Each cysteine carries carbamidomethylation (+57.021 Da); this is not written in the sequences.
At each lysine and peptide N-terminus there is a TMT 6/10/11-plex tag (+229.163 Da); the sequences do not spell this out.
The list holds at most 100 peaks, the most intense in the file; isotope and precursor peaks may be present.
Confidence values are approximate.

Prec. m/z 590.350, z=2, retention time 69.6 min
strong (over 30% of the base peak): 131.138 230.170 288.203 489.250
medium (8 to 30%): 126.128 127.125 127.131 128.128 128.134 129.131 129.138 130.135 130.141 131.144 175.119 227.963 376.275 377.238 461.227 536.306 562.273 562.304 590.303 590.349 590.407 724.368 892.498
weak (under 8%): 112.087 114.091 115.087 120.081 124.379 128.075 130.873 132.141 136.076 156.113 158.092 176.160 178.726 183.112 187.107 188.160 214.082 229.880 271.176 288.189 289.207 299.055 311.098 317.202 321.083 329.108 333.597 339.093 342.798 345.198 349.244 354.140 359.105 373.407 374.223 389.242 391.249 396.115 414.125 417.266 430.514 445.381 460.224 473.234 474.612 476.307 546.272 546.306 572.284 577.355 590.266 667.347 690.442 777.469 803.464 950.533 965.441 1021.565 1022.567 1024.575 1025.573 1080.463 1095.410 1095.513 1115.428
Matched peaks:
ion	m/z
imm(R-NH3)	112.09
imm(F)	120.08
tag reporter	126.13
tag reporter	127.13
tag reporter	127.13
tag reporter	128.13
tag reporter	128.13
tag reporter	129.13
tag reporter	129.14
tag reporter	130.14
tag reporter	130.14
tag reporter	131.14
tag reporter	131.14
tag reporter isotope	132.14
y1-NH3+	158.09
y1+	175.12
intact tag	230.17
y2-NH3+	271.18
y2+	288.20
y2+ isotope	289.21
a1+	349.24
b1+	377.24
y4-NH3+	473.23
b2+	476.31
b3+	577.36
prec++	590.35
b4+	690.44
b5+	777.47
y7+	803.46
b6+	892.50
Rank 1: FVTISDLR
Posterior probability: 99%
Formula: C51[13C]4H91N12[15N]O15
Source protein: Pre-mRNA-processing-splicing factor 8 (Prp8, A1Z8U0)
Protein's organism: Drosophila melanogaster
Observed mass: 1178.685 Da
Order not fixed by the main ion series: none

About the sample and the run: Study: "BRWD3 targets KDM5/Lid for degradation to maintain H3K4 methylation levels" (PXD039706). Sample source (organism): Drosophila melanogaster. Sample details: material: embryos; time: 18-24 h after egg laying; extract: anti-HA immunoprecipitation; mixed conditions: BRWD3-HA IP and Oregon-R control IP, 3 replicates each. Enzymatic digestion was performed using trypsin. MS/MS on Orbitrap Fusion, fragmentation by HCD.